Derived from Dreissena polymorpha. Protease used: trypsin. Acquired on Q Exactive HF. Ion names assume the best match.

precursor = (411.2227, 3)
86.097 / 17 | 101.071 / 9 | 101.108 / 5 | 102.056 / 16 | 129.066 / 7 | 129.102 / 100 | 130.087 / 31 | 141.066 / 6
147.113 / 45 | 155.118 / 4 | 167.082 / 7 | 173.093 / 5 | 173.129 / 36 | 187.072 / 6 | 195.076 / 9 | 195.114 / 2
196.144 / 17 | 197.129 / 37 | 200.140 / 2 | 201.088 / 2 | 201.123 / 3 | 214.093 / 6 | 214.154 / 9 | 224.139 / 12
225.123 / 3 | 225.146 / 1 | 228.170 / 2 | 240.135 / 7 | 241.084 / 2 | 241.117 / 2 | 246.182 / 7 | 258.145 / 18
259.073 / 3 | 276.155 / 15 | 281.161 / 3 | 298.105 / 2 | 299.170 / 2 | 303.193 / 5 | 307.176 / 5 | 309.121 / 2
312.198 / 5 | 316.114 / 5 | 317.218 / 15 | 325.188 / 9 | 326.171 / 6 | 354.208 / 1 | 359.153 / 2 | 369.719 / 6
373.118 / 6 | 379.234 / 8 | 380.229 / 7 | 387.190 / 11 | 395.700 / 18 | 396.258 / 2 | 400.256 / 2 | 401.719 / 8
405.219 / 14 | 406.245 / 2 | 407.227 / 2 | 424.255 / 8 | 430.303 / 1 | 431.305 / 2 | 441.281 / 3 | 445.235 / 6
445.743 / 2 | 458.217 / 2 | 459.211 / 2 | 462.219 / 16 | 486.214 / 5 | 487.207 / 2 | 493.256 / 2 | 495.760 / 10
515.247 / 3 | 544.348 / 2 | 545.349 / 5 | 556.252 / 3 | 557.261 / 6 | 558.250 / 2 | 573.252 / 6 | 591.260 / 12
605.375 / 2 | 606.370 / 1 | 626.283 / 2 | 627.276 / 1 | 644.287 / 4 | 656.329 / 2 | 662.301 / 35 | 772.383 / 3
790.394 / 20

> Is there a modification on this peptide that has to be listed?
No, there is none to report.

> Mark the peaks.
129.102 -> y(1)-H2O, 147.113 -> y(1), 173.129 -> int. TV-CO, 662.301 -> y(6), 130.087 -> y(1)-NH3, 790.394 -> y(7), 395.700 -> y(7)²⁺, 258.145 -> y(2)-H2O, 86.097 -> immonium L/I, 462.219 -> y(4), 102.056 -> immonium E, 276.155 -> y(2), 405.219 -> prec-H2O³⁺, 224.139 -> b(2)-H2O, 591.260 -> y(5), 387.190 -> y(3)-H2O, 495.760 -> y(9)²⁺, 325.188 -> b(3)-H2O, 214.154 -> a(2), 101.071 -> a(1), 424.255 -> b(4)-H2O, 187.072 -> int. EG, 573.252 -> y(5)-H2O, 445.235 -> y(8)²⁺, 326.171 -> b(3)-NH3, 312.198 -> b(6)-H2O²⁺, 101.108 -> immonium K, 173.093 -> int. AE-CO, 316.114 -> int. EGE, 644.287 -> y(6)-H2O, 772.383 -> y(7)-H2O, 201.123 -> int. TV, 225.123 -> b(2)-NH3, 400.256 -> int. TVKA, 200.140 -> int. KA, 298.105 -> int. EGE-H2O, 228.170 -> int. VK, 201.088 -> int. AE

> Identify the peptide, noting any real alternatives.
- QLTVKAEGEEK | 0.99

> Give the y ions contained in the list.
y1, y2, y4, y5, y6, y7, y8 and y9.